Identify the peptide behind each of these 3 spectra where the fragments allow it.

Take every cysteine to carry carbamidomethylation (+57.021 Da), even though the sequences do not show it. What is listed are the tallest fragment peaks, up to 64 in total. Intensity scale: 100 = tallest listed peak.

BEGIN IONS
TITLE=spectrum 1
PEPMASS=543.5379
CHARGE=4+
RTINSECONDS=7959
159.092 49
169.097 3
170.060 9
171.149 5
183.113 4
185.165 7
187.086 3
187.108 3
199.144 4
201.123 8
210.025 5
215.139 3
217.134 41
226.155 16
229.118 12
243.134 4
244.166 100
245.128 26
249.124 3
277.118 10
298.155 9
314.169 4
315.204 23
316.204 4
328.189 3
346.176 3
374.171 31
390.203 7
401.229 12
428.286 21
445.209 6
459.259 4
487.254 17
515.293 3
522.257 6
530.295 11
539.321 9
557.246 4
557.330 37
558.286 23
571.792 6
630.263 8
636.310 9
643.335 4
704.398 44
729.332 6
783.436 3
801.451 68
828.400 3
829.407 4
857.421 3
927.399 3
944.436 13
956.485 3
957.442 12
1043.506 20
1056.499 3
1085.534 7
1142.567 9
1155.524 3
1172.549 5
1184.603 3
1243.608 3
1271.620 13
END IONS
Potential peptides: {"WKGRDWDVVEVPFELAPK": "secure, 99%"}
Modified residues: none
Matched intensity: 81%
Source protein: Uncharacterized protein (LtaPh_1015100, A0A640KAA9)
Interpreted peaks: imm. W 159.092, internal-AP 169.097, internal-VV-CO 171.149, internal-VV 199.144, internal-VE-CO 201.123, internal-EL-CO 215.139, internal-PF-CO 217.134, y2-H2O 226.155, internal-VE 229.118, internal-EL 243.134, y2 244.166, internal-PF 245.128, internal-FE-CO 249.124, internal-FE 277.118, b2-NH3 298.155, internal-DVV 314.169, y3 315.204, internal-VVE 328.189, internal-PFE 374.171, internal-FEL 390.203, y7^2+ 401.229, y4 428.286, internal-PFEL 487.254, b8^2+ 522.257, y5-H2O 539.321, y5 557.330, b9^2+ 571.792, b10^2+ 636.310, b5 643.335, y6 704.398, y7-H2O 783.436, y7 801.451, b6 829.407, b7-NH3 927.399, b7 944.436, b8 1043.506, b9 1142.567, b10 1271.620

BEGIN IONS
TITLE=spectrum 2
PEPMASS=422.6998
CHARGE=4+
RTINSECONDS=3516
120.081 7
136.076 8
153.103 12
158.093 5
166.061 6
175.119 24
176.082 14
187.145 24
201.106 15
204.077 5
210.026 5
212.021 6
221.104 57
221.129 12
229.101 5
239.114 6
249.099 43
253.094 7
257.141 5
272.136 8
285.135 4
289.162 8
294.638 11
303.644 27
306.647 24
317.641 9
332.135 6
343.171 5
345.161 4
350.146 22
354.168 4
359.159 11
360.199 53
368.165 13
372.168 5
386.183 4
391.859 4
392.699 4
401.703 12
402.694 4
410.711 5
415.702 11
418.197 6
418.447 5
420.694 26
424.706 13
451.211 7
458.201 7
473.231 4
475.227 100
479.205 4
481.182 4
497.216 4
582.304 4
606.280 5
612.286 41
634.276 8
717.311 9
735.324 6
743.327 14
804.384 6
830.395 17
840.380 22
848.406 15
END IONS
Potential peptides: {"[Gln->pyro-Glu]-QHTFHTLPMHDANR": "secure, 99%"}
Modified residues: cyclisation to pyroglutamate on the N-terminus
Matched intensity: 78%
Source protein: Uncharacterized protein (LtaPh_1015100, A0A640KAA9)
Interpreted peaks: imm. F 120.081, y1-NH3 158.093, y1 175.119, internal-PM-CO 201.106, a2 221.104, internal-PM 229.101, internal-HT 239.114, b2 249.099, internal-HD 253.094, internal-FH-CO 257.141, y2-NH3 272.136, internal-FH 285.135, y2 289.162, y5^2+ 306.647, b5^2+ 317.641, b3-H2O 332.135, y3-NH3 343.171, b3 350.146, b6-H2O^2+ 359.159, y3 360.199, b6^2+ 368.165, y6^2+ 372.168, internal-HTF 386.183, b7-H2O^2+ 415.702, precursor-H2O^4+ 418.197, precursor-NH3^4+ 418.447, y7^2+ 420.694, b7^2+ 424.706, y4-NH3 458.201, b8^2+ 473.231, y4 475.227, b4-H2O 479.205, b4 497.216, a5 606.280, y5 612.286, b5 634.276, b6-H2O 717.311, b6 735.324, y6 743.327, b7-H2O 830.395, y7 840.380, b7 848.406

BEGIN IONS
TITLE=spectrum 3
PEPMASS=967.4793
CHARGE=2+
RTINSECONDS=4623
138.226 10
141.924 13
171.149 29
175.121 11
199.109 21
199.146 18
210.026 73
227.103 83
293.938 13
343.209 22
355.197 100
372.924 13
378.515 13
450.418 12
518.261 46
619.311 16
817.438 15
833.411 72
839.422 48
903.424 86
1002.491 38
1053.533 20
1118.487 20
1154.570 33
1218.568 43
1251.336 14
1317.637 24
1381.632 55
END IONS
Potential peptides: {"VVPEKYTDVPMM[Oxidation]ANPAR": "uncertain, 55%", "VVPEKYTDVPM[Oxidation]MANPAR": "uncertain, 45%"}
Positional isomers that this scan does not fully resolve.
Source protein: Uncharacterized protein (LtaPh_1015100, A0A640KAA9)
Interpreted peaks for the leading candidate: a2 171.149, y1 175.121, b2 199.146, y3 343.209, internal-PEK 355.197, internal-PEKY 518.261, internal-PEKYT 619.311, y8-CH4SO 839.422, y8 903.424, y9 1002.491, y11-CH4SO 1154.570, y11 1218.568, y12-CH4SO 1317.637, y12 1381.632

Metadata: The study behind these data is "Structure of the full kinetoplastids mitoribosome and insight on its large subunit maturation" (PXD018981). Organisms in this study: Leishmania tarentolae and Trypanosoma cruzi cruzi. Proteins were subjected to digestion with trypsin. Spectra from Q Exactive.